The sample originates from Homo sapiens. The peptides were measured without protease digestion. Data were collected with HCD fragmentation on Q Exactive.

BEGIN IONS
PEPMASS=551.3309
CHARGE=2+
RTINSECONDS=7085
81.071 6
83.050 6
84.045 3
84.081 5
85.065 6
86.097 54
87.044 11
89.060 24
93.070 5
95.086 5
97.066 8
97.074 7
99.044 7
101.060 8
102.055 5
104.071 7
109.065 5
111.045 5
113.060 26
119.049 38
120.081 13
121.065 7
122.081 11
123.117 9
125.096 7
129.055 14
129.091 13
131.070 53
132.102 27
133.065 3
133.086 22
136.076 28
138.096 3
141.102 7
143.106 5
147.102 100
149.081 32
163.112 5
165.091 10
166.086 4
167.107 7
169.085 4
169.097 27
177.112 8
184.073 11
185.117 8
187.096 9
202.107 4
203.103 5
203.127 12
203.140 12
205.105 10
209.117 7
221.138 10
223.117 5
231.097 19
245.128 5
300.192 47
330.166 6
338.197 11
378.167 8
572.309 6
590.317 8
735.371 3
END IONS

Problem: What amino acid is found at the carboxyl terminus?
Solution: L/I, leucine or isoleucine.

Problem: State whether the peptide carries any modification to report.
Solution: No modifications to list.

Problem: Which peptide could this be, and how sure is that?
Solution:
1. TEVFILVPAL - near certain

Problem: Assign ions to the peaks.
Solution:
- imm L/I, 86.097
- y3+, 300.192
- y1+, 132.102
- b2+, 231.097
- imm F, 120.081
- y2+, 203.140
- b5+, 590.317
- b3+, 330.166
- b5-H2O+, 572.309
- imm E, 102.055
- a2+, 203.103
- imm E-H2O, 84.045

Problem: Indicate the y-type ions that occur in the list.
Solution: y1, y2 and y3.

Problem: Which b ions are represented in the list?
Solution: b2, b3 and b5.

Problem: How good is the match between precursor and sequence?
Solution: Calc. m/z 551.3314, error -0.8 ppm.